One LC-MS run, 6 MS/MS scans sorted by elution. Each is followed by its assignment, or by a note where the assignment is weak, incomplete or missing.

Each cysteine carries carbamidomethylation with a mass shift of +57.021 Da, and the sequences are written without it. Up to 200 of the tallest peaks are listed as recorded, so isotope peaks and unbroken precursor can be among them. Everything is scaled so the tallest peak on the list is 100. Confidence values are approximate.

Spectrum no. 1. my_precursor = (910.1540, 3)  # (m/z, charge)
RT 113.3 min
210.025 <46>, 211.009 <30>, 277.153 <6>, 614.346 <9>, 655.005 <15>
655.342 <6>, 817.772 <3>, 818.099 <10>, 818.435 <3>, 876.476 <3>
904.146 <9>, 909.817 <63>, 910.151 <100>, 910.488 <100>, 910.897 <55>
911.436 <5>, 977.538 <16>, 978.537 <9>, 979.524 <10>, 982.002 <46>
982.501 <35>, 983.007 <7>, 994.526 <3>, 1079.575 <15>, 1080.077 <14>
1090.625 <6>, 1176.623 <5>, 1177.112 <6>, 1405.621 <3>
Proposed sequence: IYVGHGITTSVEDKHITYALRPEK as its M+1 isotope (90%)
Mods: none
Peak assignments:
876.476: y7+
977.538: y8+
1090.625: y9+
614.346: y10++
994.526: y17++
1079.575: y19++
1176.623: y21++
817.772: y22+++
277.153: b2+
904.146: precursor-NH3+++
909.817: precursor+++
818.099: y22+++ isotope
818.435: y22+++ 2nd isotope
910.151: precursor+++ isotope
910.488: precursor+++ 2nd isotope
978.537: y8+ isotope
1080.077: y19++ isotope

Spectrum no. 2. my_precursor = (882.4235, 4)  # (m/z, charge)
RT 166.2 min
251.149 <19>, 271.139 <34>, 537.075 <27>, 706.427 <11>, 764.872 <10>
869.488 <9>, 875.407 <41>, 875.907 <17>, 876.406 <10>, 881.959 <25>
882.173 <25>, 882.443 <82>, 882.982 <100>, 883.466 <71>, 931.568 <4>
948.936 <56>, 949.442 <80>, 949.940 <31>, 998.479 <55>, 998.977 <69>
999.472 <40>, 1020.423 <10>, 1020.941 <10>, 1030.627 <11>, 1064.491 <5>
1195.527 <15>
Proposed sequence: VATHILAYEDDSNVVFFEGNYTEYEADRKK as its M+3 isotope (60%)
Peak assignments:
875.407: y14++
948.936: y15++
998.479: y16++
706.427: b7+
869.488: b8+
764.872: b14++
251.149: internal HI
875.907: y14++ isotope
876.406: y14++ 2nd isotope
949.442: y15++ isotope
949.940: y15++ 2nd isotope
998.977: y16++ isotope
999.472: y16++ 2nd isotope

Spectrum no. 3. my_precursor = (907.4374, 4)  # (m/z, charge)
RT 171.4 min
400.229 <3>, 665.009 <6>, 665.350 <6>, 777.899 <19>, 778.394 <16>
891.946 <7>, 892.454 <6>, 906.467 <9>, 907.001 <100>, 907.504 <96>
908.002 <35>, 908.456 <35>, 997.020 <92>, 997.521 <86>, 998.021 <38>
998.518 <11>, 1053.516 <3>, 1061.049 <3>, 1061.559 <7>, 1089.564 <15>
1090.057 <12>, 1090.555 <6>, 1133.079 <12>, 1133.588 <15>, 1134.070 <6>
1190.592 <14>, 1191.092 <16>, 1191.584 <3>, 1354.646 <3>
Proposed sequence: EMDNDKLASELDSGGAPLIDTRPTDDLGVAEGPAR as its M+1 isotope (55%)
Peak assignments:
400.229: y4+
777.899: y15++
891.946: y17++
997.020: y19++
665.009: y19+++
1061.049: y21++
1089.564: y22++
1133.079: y23++
1190.592: y24++
778.394: y15++ isotope
892.454: y17++ isotope
997.521: y19++ isotope
998.021: y19++ 2nd isotope
998.518: y19++ 3rd isotope
1061.559: y21++ isotope
1090.057: y22++ isotope
1090.555: y22++ 2nd isotope
1133.588: y23++ isotope
1191.092: y24++ isotope
1191.584: y24++ 2nd isotope

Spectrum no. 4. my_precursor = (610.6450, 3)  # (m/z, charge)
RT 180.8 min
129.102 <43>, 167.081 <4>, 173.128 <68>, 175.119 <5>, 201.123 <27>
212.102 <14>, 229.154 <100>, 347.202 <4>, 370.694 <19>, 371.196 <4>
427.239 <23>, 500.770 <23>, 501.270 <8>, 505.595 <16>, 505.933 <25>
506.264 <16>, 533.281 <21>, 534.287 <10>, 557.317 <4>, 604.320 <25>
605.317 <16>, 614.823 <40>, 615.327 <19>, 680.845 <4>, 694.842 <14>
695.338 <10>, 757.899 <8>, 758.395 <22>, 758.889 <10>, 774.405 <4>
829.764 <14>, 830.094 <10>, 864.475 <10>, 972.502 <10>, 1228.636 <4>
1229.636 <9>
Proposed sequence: RFAVEHLFIDCPNPI as its M+2 isotope (95%)
Mods: only the fixed ones
Peak assignments:
229.154: y2+
370.694: b6++
427.239: b7++
500.770: b8++
557.317: b9++
1228.636: b10+
614.823: b10++
694.842: b11++
212.102: internal PN
371.196: b6++ isotope
501.270: b8++ isotope
615.327: b10++ isotope
695.338: b11++ isotope
1229.636: b10+ isotope

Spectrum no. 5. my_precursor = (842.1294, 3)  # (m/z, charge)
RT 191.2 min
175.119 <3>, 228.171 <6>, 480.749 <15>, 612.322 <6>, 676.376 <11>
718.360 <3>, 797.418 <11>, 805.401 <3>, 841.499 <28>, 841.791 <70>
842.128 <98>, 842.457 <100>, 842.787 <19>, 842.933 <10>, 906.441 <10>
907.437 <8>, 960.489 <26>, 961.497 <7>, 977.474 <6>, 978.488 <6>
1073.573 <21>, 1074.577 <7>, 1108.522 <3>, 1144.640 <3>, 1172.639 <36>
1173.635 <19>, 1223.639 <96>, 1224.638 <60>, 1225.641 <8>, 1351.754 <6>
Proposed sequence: RPAVTSGQYIVKPGDTLFSIAFR as its M+1 isotope (90%)
Mods: none
Peak assignments:
175.119: y1+
1223.639: y11+
612.322: y11++
1351.754: y12+
676.376: y12++
797.418: b8+
960.489: b9+
480.749: b9++
1073.573: b10+
1172.639: b11+
1144.640: a11+
841.791: precursor+++
228.171: internal VK
842.128: precursor+++ isotope
842.457: precursor+++ 2nd isotope
842.787: precursor+++ 3rd isotope
961.497: b9+ isotope
1074.577: b10+ isotope
1173.635: b11+ isotope
1224.638: y11+ isotope
1225.641: y11+ 2nd isotope

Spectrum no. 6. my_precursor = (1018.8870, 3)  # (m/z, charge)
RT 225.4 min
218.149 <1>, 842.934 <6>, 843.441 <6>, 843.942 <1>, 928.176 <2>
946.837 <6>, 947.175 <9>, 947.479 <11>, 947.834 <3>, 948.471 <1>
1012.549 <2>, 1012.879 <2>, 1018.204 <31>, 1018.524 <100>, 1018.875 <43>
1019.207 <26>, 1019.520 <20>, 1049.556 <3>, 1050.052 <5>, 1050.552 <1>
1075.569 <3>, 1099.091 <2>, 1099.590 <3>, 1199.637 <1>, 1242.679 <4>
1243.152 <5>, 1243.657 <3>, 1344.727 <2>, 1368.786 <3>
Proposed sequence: LTGPSLSSLVAKVDPAADAALKADLEATEAK as its M+2 isotope (60%)
Peak assignments:
218.149: y2+
947.479: y9+
1075.569: y10+
842.934: y17++
1049.556: y21++
1099.091: y22++
1242.679: y25++
1368.786: b14+
1344.727: b28-H2O++
1012.549: precursor-NH3+++
843.441: y17++ isotope
843.942: y17++ 2nd isotope
1012.879: precursor-NH3+++ isotope
1050.052: y21++ isotope
1050.552: y21++ 2nd isotope
1099.590: y22++ isotope

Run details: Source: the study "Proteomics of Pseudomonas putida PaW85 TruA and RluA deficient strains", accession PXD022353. This sample is of Pseudomonas putida KT2440 origin. The digestion used trypsin. Instrument: LTQ Orbitrap XL.